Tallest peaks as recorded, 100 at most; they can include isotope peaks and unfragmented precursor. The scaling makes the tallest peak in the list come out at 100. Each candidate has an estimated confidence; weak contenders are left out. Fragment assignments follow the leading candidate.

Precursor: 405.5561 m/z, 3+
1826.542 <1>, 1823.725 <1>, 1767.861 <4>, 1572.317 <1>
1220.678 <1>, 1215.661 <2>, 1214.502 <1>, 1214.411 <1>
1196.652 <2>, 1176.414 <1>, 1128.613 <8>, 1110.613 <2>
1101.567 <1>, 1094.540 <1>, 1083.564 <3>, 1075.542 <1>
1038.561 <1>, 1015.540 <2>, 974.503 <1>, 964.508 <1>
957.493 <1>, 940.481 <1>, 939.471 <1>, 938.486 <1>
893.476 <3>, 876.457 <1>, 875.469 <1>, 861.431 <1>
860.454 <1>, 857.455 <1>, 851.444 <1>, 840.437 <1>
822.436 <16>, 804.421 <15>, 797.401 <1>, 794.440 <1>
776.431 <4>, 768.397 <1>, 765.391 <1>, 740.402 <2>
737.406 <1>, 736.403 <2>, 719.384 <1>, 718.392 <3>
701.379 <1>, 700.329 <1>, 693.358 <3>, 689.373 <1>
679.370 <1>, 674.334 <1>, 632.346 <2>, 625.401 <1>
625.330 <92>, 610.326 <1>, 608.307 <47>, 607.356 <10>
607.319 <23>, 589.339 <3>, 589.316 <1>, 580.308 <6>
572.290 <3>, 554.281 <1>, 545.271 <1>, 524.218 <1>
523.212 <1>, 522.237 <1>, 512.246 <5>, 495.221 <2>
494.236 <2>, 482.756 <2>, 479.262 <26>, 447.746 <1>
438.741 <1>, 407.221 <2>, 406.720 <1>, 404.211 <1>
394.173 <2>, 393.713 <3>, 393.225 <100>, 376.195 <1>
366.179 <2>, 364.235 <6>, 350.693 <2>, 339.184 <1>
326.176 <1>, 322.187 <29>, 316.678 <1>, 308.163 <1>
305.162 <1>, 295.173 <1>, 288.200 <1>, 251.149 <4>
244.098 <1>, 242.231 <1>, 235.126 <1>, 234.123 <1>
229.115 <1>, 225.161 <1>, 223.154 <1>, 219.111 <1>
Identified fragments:
393.225: y3
608.307: b5
322.187: y2
479.262: b4
822.436: b6
804.421: b6-H2O
607.356: y4
580.308: a5
364.235: b3
251.149: b2
1083.564: y8-H2O
572.290: internal-LDEK[hydroxyisobutyryl]
718.392: y5-H2O
893.476: b7
366.179: internal-HLD
482.756: y7²⁺
736.403: y5
495.221: internal-HLDE
376.195: y3-NH3
794.440: a6
737.406: y5+i
1101.567: y8
719.384: y5-NH3
305.162: y2-NH3
875.469: b7-H2O
964.508: y7
223.154: a2
219.111: internal-AF
876.457: b7-NH3
Putative peptide: IHLDEK[hydroxyisobutyryl]AFR
Estimated confidence: 90%
Alternatives: none
Mods: hydroxyisobutyrylation on K6 | Theoretical neutral mass: 1213.6455 Da | Matched intensity: 58% | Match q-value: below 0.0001 | From protein: Transaldolase (Taldo1, Q93092) | Taxon: Mus musculus | Order taken from the database: F8-R9

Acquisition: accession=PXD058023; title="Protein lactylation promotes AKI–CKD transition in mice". Sample species: Mus musculus. Recorded for this sample: material: kidney. The digesting enzyme was trypsin. MS/MS acquired on timsTOF Pro. Fragments with a clear isotope pattern were recalculated as singly charged ions.